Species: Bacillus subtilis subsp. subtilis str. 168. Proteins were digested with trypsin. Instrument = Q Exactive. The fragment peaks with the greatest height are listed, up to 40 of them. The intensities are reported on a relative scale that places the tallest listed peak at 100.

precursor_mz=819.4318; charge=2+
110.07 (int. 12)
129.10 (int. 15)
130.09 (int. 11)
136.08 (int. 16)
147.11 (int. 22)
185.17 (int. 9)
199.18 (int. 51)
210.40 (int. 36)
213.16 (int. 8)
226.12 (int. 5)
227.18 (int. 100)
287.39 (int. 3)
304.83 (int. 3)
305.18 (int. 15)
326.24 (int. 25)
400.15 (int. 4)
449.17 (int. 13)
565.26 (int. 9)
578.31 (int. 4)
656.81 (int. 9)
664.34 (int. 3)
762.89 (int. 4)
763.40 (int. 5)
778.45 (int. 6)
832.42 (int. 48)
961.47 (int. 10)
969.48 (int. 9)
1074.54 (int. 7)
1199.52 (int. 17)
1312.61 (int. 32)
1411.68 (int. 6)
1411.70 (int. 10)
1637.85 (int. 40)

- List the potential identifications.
    ILVIDDHPAVMEGTK (very high, 99%)

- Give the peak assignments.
  110.07	imm H
129.10	y1-H2O
130.09	y1-NH3
147.11	y1
185.17	int LV-CO
199.18	a2
213.16	int LV
227.18	b2
305.18	y3
326.24	b3
565.26	y5
656.81	y12^2
664.34	y6
762.89	y14^2
832.42	y8
969.48	y9
1199.52	y11
1312.61	y12
1411.70	y13
1637.85	precursor